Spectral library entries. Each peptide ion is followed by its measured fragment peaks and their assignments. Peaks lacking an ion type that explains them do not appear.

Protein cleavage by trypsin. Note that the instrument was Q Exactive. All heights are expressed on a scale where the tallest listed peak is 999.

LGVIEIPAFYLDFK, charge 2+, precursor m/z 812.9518
120.081, 106 immonium F
129.102, 104 y1-H2O
147.113, 65 y1
169.097, 157 PA internal
171.113, 173 b2
185.165, 108 VI-CO internal
213.159, 32 VI internal
215.139, 94 IE-CO internal
242.186, 31 a3
243.133, 367 IE internal
270.181, 677 b3
283.144, 30 FY-CO internal
294.181, 211 y2
311.138, 34 FY internal
316.165, 187 PAF internal
342.202, 35 VIE internal
355.270, 137 a4
356.217, 92 IEI internal
383.265, 91 b4
392.183, 35 y3-NH3
399.224, 337 GVIE internal
409.209, 125 y3
479.227, 195 PAFY internal
484.312, 131 a5
494.299, 95 b5-H2O
500.763, 39 y8++
512.308, 323 b5
522.293, 165 y4
539.250, 34 FYLD internal
592.309, 124 PAFYL internal
685.351, 137 y5
707.337, 240 PAFYLD internal
832.423, 77 y6
833.426, 82 y6 M+1
1000.513, 999 y8
1113.593, 153 y9
1242.641, 182 y10
Certainty: 0.99

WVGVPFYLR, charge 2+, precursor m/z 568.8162
86.097, 999 immonium L/I
120.081, 900 immonium F
129.102, 174 VG-CO internal
157.097, 30 VG internal
158.093, 31 y1-NH3
159.091, 456 immonium W
175.119, 280 y1
217.134, 71 PF-CO internal
245.129, 79 PF internal
258.160, 692 a2
286.155, 220 b2
343.175, 260 b3
348.197, 25 y5++
408.191, 80 PFY internal
678.357, 72 y5-NH3
695.386, 673 y5
794.449, 25 y6
851.476, 485 y7
Certainty: 0.99